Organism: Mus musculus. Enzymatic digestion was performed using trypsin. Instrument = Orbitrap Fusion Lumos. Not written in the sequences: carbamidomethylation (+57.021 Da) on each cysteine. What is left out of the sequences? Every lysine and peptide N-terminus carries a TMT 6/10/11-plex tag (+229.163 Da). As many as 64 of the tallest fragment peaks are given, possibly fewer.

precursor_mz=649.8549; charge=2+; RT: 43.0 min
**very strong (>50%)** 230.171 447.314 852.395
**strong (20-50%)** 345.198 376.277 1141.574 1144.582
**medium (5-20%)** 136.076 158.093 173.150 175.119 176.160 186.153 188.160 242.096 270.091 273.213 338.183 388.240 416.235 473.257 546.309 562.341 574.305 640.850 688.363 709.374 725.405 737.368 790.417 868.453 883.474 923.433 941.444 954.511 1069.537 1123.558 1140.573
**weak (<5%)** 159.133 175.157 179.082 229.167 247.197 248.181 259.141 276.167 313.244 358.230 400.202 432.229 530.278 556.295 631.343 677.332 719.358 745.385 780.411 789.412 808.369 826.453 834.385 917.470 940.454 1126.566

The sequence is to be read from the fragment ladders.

Neutral precursor mass: 1297.695 Da, from m/z 649.8549 at charge 2+.

y ions read from the C-terminal end; the starting point is water plus a proton (19.018):
y1 376.277: +357.259 = K(+229.16)
y2 447.314: +71.037 = A
y3 562.341: +115.027 = D
y4 725.405: +163.064 = Y
y5 826.453: +101.048 = T
y6 883.474: +57.021 = G
y7 954.511: +71.037 = A
End of the y ladder to MH+: 344.19 = possibly D, after taking off the terminal +229.16

For the b series, read from the N-terminus and start from a proton (1.007):
b1 345.198: +344.191 = possibly D, after taking off the terminal +229.16
b2 416.235: +71.037 = A
b3 473.257: +57.022 = G
b4 574.305: +101.048 = T
b5 737.368: +163.063 = Y
b6 852.395: +115.027 = D
b7 923.433: +71.038 = A
Taking water and the last b ion from MH+ leaves 357.26 = K(+229.16)

Reading, N- to C-terminus: (344.191 Da)AGTYDAK (unresolved stretches are given as masses).

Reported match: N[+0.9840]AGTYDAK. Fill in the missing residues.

- [+229.1629]-N[+0.9840]: calculated 344.190, observed 344.191
The whole peptide comes to 1297.692 Da, against 1297.695 measured.

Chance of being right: 0.99
Peaks accounted for:
136.08: imm. Y
230.17: tag ion
345.20: b1
376.28: y1
388.24: a2
416.24: b2
447.31: y2
473.26: b3
546.31: a4
556.30: b4-H2O
562.34: y3
574.31: b4
640.85: p-H2O^2+
709.37: a5
719.36: b5-H2O
725.41: y4
737.37: b5
826.45: y5
834.39: b6-H2O
852.40: b6
883.47: y6
923.43: b7
954.51: y7